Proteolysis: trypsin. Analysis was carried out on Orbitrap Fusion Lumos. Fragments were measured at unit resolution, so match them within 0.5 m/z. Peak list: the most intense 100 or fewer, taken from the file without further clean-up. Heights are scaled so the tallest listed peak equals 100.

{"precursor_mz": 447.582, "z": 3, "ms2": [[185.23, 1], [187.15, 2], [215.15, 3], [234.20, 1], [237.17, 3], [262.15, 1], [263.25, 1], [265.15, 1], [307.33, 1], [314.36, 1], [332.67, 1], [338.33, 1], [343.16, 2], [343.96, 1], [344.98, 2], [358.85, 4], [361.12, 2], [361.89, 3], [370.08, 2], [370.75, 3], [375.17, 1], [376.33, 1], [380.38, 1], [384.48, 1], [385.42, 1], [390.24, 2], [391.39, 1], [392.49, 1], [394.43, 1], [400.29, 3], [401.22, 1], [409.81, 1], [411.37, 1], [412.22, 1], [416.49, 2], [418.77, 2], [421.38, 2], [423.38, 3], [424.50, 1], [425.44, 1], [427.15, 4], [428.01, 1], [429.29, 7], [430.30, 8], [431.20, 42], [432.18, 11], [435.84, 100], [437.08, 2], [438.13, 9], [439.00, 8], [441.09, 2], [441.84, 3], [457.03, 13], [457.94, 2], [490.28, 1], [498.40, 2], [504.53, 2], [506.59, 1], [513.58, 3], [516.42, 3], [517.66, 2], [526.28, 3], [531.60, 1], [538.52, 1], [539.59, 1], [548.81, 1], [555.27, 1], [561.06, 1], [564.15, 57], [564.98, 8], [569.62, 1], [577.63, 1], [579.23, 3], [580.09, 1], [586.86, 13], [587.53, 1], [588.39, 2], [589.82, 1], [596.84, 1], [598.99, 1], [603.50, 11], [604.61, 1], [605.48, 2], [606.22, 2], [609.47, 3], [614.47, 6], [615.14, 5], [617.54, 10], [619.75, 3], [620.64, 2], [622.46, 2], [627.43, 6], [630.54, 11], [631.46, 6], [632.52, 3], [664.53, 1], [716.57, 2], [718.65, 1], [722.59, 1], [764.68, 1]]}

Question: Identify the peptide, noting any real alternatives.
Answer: ITTLPPSFTAHR
Estimated confidence: 95%

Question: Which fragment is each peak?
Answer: 215.15 = b2, 457.03 = y8^2, 526.28 = b5, 564.15 = y10^2

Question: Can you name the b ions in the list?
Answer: b2 and b5.

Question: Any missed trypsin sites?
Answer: Zero missed sites.